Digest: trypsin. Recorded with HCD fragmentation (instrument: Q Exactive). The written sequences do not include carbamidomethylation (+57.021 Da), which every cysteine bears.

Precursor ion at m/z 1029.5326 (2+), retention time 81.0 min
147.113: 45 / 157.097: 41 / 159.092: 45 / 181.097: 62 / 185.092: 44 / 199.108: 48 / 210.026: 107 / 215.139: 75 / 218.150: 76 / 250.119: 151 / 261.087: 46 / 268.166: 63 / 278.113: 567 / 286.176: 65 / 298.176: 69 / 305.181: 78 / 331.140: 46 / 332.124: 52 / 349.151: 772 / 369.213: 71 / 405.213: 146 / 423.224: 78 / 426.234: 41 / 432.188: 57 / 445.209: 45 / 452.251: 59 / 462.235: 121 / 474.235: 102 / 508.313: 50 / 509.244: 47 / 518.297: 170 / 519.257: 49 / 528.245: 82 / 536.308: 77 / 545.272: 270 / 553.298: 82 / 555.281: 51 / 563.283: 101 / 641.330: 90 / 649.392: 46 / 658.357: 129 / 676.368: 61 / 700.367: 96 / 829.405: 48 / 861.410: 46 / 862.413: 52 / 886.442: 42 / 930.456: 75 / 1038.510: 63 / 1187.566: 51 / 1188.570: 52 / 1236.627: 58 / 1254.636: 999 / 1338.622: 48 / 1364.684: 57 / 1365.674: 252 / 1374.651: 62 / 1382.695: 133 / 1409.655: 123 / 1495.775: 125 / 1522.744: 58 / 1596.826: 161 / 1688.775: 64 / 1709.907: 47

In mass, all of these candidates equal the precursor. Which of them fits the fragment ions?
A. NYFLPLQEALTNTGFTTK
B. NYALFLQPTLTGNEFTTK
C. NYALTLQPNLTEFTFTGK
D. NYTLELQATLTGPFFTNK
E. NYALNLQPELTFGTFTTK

The answer is C, NYALTLQPNLTEFTFTGK. Matches among the b and y ions: 3 for A, 6 for B, 17 for C, 3 for D and 6 for E.

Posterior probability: 99%
Peak annotations:
147.113	y1
305.181	y3
452.251	y4
553.298	y5
700.367	y6
829.405	y7
930.456	y8
1254.636	y11
1382.695	y12
1495.775	y13
1596.826	y14
1709.907	y15
278.113	b2
349.151	b3
462.235	b4
563.283	b5
676.368	b6
1236.627	y11-H2O
1364.684	y12-H2O
1365.674	y12-NH3
261.087	b2-NH3
331.140	b3-H2O
332.124	b3-NH3
445.209	b4-NH3
545.272	b5-H2O
658.357	b6-H2O
250.119	a2
215.139	LT internal
268.166	ALT-H2O internal
286.176	ALT internal
426.234	PNLT internal
555.281	PNLTE internal